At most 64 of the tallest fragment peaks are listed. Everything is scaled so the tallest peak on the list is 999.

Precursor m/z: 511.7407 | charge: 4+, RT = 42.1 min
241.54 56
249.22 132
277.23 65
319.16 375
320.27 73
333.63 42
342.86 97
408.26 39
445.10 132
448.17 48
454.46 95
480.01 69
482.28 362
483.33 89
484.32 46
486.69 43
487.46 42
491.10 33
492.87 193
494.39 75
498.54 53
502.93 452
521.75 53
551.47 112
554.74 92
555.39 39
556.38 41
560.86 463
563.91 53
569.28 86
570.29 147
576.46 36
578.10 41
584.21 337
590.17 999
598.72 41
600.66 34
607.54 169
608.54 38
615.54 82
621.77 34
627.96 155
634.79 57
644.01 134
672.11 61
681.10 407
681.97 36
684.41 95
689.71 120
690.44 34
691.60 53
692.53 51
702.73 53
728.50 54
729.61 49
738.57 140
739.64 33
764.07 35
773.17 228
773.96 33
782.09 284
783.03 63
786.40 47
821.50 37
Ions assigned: 319.16 y3 +GSR; 482.28 y4 +Y; 569.28 y5 +S; 684.41 y6 +N[+0.9840]; 342.86 y6^2; 590.17 y16^3; 627.96 y17^3 +L; 277.23 b2 +YL; 786.40 b7; 607.54 b11^2; 681.10 b12^2 +F; 454.46 b12^3; 738.57 b13^2 +N[+0.9840]; 492.87 b13^3; 782.09 b14^2 +S; 249.22 a2; 483.33 y4 13C
Best hit: YLTDHGVKPSDFN[+0.9840]SYGSR, probability 0.95
Elemental formula: C90H130N24O31 | Theoretical neutral mass: 2042.9334 Da | Error: +0.2 ppm | Cleavages seen: 8 of 17 | From protein: Aconitate hydratase A (GRAN_1958, A0A4Q0T8Z7) | Position in protein: 755-772 | Neutral mass: 2042.934 Da

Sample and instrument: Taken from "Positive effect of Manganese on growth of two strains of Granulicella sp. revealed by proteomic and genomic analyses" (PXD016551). This sample is of Granulicella sp. origin. Cells bead-beaten in TE buffer, cytosolic proteins separated by SDS-PAGE, lanes cut into 10 slices, in-gel trypsin digestion; EASY-nLC II 76 min gradient, LTQ Orbitrap Velos, data-dependent top-20 CID, positive mode. Recorded for this sample: strain: 5B5; genome: CP046444; material: cells (cytosolic protein extract); time: day 4 of growth; medium: PSYL5 medium. Peptides were generated by digestion with trypsin. Run on LTQ Orbitrap Velos, fragmented with CID. Fragment masses are of low resolution, good to about 0.5 m/z.